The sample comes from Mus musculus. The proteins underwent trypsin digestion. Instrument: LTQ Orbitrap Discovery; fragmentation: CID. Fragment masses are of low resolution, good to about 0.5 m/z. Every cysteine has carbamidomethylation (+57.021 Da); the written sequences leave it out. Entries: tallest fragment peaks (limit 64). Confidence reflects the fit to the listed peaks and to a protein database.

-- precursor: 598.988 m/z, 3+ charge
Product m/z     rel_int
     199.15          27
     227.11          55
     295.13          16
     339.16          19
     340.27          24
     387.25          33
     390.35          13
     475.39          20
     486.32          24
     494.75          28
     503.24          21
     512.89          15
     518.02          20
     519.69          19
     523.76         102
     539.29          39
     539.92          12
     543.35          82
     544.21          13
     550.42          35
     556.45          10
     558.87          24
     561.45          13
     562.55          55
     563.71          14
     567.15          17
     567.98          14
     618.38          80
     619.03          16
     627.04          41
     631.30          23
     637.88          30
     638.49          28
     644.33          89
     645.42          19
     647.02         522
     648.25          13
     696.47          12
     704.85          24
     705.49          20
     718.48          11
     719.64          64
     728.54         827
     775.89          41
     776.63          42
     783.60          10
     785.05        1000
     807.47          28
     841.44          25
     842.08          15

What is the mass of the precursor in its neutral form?
1793.942 Da; that is (m/z − 1.00728) times 3.

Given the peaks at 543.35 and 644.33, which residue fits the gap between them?
The interval measures 100.98 and matches threonine (T), residue mass 101.05.

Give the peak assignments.
199.15 -> a2 | 227.11 -> b2 | 340.27 -> b3 | 387.25 -> y3 | 494.75 -> b9^2 | 503.24 -> b4 | 523.76 -> y14^3 | 539.29 -> y9^2 | 543.35 -> y5 | 544.21 -> y5 13C | 627.04 -> b11^2 | 631.30 -> b6 | 637.88 -> y12-H2O^2 | 644.33 -> y6 | 645.42 -> y6 13C | 647.02 -> y12^2 | 704.85 -> b13^2 | 728.54 -> y13^2 | 775.89 -> y14-H2O^2 | 785.05 -> y14^2 | 807.47 -> y7 | 841.44 -> y15^2

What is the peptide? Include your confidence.
#1 LLIYGASNRYTGVPDR | 0.99

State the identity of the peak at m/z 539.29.
m/z 539.29 represents y9^2, namely the last 9 residues (NRYTGVPDR), charge 2+.